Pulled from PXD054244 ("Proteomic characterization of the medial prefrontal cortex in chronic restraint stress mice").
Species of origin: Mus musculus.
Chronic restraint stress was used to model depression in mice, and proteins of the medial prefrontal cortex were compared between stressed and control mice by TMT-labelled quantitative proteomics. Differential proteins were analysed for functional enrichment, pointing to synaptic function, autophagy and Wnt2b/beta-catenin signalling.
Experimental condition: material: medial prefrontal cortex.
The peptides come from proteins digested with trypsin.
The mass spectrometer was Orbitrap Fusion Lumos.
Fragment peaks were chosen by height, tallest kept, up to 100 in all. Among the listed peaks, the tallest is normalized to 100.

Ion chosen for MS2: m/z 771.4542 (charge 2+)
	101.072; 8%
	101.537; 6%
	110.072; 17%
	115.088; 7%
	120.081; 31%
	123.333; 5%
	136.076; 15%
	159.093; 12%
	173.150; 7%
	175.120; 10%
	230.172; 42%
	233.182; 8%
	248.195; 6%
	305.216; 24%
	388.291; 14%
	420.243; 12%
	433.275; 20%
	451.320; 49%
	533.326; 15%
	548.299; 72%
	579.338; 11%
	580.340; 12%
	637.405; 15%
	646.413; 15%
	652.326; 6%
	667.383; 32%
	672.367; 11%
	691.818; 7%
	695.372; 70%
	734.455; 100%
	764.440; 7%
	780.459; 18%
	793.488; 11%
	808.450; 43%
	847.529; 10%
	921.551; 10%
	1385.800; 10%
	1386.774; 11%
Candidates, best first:
1. (tmtpro)-QDFLPWK(tmtpro), secure, 99%
Elemental formula: C62[13C]14H114N12[15N]4O17; Error: +2.6 ppm; Cleavages seen: 6 of 6; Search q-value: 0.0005; Order not fixed by the main ion series: none
Peak assignments:
mz,ion
101.072,imm Q
120.081,imm F
159.093,imm W
305.216,cleaved tag
433.275,b1
451.320,y1
548.299,b2
637.405,y2
667.383,a3
695.372,b3
734.455,y3
780.459,a4
808.450,b4
847.529,y4